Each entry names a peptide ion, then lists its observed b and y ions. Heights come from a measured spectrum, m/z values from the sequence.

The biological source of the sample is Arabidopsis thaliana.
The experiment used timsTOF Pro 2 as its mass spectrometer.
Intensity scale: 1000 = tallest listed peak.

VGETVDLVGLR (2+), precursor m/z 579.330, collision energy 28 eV
286.140, 741 b3
345.224, 776 y3
387.187, 665 b4
444.293, 647 y4
557.377, 300 y5
601.283, 541 b6
672.404, 1000 y6
714.367, 276 b7
771.472, 312 y7
813.435, 265 b8
872.520, 347 y8
983.541, 459 b10
1001.563, 400 y9
1058.584, 406 y10

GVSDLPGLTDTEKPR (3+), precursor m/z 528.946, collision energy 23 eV
272.172, 272 y2
315.682, 355 y5^2
359.156, 279 b4
400.267, 397 y3
472.240, 348 b5
480.261, 373 y8^2
529.309, 125 y4
557.299, 589 y10^2
613.841, 199 y11^2
630.357, 488 y5
671.354, 467 y12^2
705.859, 376 b14^2
714.870, 1000 y13^2
745.384, 261 y6
846.432, 296 y7
959.516, 275 y8
1016.537, 258 y9
1113.590, 258 y10

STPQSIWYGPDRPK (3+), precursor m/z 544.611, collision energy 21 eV
400.267, 198 y3
509.759, 606 y8^2
566.301, 555 y9^2
612.346, 390 y5
669.368, 1000 y6
673.846, 334 y11^2
722.373, 636 y12^2
832.431, 243 y7
1018.510, 121 y8

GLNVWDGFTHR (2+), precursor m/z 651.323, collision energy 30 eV
285.156, 578 b3
384.224, 431 b4
413.226, 739 y3
570.303, 578 b5
617.315, 1000 y5
685.330, 615 b6
732.342, 211 y6
918.422, 619 y7
1017.490, 349 y8
1131.533, 46 y9

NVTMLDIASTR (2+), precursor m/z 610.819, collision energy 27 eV
434.236, 448 y4
547.320, 632 y5
559.291, 456 b5
662.347, 787 y6
775.431, 1000 y7
906.471, 346 y8
1007.519, 713 y9

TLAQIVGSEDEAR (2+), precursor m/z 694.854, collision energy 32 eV
286.176, 464 b3
414.235, 324 b4
527.319, 636 b5
619.268, 530 y5
626.387, 1000 b6
683.409, 708 b7
706.300, 318 y6
763.322, 775 y7
862.390, 609 y8
975.474, 695 y9
1103.533, 384 y10
1174.570, 464 y11

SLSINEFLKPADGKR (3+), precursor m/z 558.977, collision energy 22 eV
360.235, 505 y3
643.352, 320 y6
694.388, 515 y12^2
737.904, 1000 y13^2
771.447, 277 y7
884.531, 257 y8

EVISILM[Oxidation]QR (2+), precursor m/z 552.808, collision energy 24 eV
342.202, 427 b3
450.213, 773 y3
542.318, 664 b5
563.297, 1000 y4
676.381, 655 y5
763.413, 382 y6
876.497, 900 y7

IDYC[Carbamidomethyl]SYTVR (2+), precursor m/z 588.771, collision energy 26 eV
274.187, 377 y2
375.235, 311 y3
392.182, 269 b3
538.298, 595 y4
625.330, 634 y5
785.361, 1000 y6
948.424, 346 y7
1002.424, 343 b8
1063.451, 444 y8